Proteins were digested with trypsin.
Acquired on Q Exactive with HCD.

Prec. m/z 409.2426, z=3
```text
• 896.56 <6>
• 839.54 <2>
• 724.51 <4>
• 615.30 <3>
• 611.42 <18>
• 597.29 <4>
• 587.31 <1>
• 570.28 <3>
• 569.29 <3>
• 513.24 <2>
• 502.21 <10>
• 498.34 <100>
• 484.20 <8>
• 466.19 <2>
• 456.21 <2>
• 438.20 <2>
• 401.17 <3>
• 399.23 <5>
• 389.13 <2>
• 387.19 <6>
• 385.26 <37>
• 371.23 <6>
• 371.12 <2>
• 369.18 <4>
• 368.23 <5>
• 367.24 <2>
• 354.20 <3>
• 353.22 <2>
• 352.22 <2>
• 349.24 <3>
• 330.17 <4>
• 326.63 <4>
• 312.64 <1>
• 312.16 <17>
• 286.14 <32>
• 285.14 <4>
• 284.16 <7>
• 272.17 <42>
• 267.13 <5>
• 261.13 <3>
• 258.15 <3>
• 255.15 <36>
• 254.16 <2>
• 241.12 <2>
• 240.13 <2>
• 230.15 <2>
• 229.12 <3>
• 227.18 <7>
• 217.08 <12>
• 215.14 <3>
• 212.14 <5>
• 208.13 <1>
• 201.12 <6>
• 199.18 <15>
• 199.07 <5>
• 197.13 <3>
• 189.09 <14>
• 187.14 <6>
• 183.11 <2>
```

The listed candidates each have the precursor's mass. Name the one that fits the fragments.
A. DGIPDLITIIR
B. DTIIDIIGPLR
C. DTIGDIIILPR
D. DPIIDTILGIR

Candidate C. Number of matched b and y ions: 1 for A, 4 for B, 12 for C and 0 for D.

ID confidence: 0.99
Identified fragments: TI-CO internal = 187.14 | a2 = 189.09 | TI-H2O internal = 197.13 | b2-H2O = 199.07 | II-CO internal = 199.18 | DI-CO internal = 201.12 | TI internal = 215.14 | b2 = 217.08 | II internal = 227.18 | DI internal = 229.12 | y2-H2O = 254.16 | y2-NH3 = 255.15 | y2 = 272.17 | IGD internal = 286.14 | b3-H2O = 312.16 | b3 = 330.17 | y3-H2O = 367.24 | y3-NH3 = 368.23 | b4-H2O = 369.18 | y3 = 385.26 | b4 = 387.19 | IGDI internal = 399.23 | b5-H2O = 484.20 | y4 = 498.34 | b5 = 502.21 | a6 = 587.31 | b6-H2O = 597.29 | y5 = 611.42 | b6 = 615.30 | y6 = 724.51 | y7 = 839.54 | y8 = 896.56